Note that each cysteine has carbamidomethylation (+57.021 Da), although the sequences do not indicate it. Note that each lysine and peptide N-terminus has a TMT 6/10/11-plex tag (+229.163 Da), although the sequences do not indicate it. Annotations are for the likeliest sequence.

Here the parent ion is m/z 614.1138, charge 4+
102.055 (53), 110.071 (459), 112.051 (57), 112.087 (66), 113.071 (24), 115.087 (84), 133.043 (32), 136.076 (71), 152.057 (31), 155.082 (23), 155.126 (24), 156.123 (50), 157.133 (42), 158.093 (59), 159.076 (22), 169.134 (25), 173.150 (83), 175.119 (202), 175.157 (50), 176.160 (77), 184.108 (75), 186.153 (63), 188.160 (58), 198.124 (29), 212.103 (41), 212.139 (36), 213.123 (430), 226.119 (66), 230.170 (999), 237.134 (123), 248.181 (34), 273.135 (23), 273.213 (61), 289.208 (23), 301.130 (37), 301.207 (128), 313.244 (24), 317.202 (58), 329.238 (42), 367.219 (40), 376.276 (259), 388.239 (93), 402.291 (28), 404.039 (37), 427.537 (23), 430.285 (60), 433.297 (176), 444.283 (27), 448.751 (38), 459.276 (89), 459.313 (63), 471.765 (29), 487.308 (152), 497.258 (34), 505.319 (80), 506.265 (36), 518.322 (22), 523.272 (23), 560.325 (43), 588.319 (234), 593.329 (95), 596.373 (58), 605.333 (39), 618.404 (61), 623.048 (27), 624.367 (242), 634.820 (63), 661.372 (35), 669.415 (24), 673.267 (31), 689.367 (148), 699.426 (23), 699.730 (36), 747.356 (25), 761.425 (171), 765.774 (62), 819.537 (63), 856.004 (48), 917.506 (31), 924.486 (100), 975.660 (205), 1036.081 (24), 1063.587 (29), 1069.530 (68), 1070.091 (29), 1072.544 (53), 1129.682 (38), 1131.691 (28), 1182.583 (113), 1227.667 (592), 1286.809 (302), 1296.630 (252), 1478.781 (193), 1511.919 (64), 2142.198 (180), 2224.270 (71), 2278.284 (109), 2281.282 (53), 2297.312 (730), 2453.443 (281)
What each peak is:
376.276  y1 +K
505.319  y2 +E
618.404  y3 +L
975.660  y4 +K
1286.809  y7 +PVD
1511.919  y9 +PQ
301.207  b1 +A
388.239  b2 +S
459.276  b3 +A
588.319  b4 +E
689.367  b5 +T
471.765  b7++ +PR
1478.781  b12
487.308  y2-H2O
699.426  y8-NH3++
273.213  a1
560.325  a4
661.372  a5
2453.443  precursor
669.415  internal PVDK
102.055  immonium E
112.087  immonium R-NH3
230.170  cleaved tag
Matches:
- ASAETPRPQPVDKLEK (99%)
PTMs: only the fixed ones | Precursor mass error: +0.1 ppm | Share of listed intensity explained: 35% | Protein match: RING finger protein 214 (RNF214, Q8ND24) | Taxon: Homo sapiens | Precursor neutral mass: 2452.426 Da

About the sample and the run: Sample origin: Homo sapiens. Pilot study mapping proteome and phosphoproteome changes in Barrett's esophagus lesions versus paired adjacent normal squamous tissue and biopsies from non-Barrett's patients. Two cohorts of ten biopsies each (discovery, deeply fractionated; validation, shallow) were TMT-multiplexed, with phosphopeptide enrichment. The sample: material: esophageal biopsy; multiplexed: Barrett's esophagus, paired adjacent normal and non-Barrett's control biopsies. Protein digestion was performed with trypsin. Spectrometer: Q Exactive HF-X. Fragment m/z values are singly charged equivalents where a charge could be assigned, and as recorded otherwise.